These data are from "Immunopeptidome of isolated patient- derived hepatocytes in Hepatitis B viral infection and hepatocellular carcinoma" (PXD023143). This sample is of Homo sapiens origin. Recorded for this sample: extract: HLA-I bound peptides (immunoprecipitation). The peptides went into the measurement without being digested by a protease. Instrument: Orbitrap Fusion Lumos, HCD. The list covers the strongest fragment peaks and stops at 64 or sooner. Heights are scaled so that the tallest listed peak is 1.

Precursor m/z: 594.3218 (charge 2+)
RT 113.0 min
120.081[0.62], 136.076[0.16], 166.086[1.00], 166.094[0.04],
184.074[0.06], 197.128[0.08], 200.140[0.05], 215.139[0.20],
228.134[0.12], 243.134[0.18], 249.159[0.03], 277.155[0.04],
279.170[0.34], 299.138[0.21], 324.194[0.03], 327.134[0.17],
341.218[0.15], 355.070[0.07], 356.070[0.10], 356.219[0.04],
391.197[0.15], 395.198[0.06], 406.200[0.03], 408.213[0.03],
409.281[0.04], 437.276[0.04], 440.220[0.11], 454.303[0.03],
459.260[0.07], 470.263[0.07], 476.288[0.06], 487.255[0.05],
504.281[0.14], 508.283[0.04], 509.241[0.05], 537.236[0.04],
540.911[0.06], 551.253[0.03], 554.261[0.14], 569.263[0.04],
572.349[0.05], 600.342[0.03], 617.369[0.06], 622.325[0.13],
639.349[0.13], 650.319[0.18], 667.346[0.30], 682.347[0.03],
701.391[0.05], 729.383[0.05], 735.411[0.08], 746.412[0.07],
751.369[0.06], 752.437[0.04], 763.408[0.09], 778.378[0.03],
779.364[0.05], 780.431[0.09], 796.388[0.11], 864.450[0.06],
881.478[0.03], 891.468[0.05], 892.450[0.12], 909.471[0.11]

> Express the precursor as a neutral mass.
In daltons, 1186.629, from (m/z − 1.00728) × 2.

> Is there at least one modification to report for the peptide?
No, nothing to report.

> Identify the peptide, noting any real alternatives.
YYLNLIELF, 99%

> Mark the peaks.
ion	m/z
y1 +F	166.086
y2 +L	279.170
y3 +E	408.213
b2 +YY	327.134
b3 +L	440.220
b4 +N	554.261
b5 +L	667.346
b6 +I	780.431
b7 +E	909.471
b4-NH3	537.236
b5-NH3	650.319
b6-NH3	763.408
b7-H2O	891.468
b7-NH3	892.450
a2	299.138
a5	639.349
a6	752.437
a7	881.478
internal LN-CO	200.140
internal IE-CO	215.139
internal LN	228.134
internal IE	243.134
internal YL-CO	249.159
internal YL	277.155
internal LNL	341.218
internal LIE	356.219
internal YLN	391.197
internal LNLI	454.303
internal NLIE	470.263
internal YLNL	504.281
imm. F	120.081
imm. Y	136.076

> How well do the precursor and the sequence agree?
Taking 594.3210 as the calculated m/z, the error equals +1.4 ppm.